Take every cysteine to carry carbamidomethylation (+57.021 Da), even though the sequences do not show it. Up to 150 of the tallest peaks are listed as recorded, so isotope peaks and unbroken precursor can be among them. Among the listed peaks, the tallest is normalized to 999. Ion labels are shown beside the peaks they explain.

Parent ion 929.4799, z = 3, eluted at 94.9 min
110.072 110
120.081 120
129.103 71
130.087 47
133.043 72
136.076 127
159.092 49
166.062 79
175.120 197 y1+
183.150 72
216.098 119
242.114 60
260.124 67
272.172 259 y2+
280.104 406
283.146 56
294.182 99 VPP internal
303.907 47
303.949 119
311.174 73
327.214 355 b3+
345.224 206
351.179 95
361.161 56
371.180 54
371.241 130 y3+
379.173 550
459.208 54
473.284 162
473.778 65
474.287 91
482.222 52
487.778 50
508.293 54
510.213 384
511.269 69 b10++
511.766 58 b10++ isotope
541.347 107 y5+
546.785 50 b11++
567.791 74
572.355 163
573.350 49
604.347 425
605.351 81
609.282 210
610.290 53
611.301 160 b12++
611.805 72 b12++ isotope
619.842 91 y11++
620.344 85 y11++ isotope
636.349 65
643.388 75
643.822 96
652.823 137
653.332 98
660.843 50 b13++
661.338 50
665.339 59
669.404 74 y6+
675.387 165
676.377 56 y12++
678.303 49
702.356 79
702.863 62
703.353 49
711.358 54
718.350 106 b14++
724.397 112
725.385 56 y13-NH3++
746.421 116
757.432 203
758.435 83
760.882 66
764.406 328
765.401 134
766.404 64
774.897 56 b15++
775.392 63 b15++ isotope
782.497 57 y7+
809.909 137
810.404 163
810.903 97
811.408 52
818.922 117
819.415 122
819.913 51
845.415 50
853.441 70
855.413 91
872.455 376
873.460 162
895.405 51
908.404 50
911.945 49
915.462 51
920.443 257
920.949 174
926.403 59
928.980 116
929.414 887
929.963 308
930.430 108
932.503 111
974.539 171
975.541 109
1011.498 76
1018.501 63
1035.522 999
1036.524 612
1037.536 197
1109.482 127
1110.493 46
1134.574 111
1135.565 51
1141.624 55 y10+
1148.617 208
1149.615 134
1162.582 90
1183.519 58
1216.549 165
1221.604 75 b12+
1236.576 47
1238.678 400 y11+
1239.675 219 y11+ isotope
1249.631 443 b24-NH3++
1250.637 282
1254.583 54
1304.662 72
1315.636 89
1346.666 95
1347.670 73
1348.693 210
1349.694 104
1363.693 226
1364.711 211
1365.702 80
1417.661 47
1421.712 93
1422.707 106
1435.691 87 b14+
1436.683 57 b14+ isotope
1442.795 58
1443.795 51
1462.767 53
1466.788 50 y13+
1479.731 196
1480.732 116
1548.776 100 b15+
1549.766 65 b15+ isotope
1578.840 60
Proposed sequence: RAVPPNNSNAAEVDLPTEELQGLVPR (prob. 90%)
PTMs: none
Elemental formula: C119H196N36O41
Calculated mass: 2785.4359 Da
Precursor error: -6.5 ppm
Intensity explained: 19%
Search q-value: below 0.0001
Organism: Mus musculus

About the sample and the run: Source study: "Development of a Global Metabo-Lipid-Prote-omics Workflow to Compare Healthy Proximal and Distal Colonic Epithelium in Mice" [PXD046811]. Sample source (organism): Mus musculus. The enzyme used for digestion was trypsin. Instrument: Q Exactive HF-X, HCD.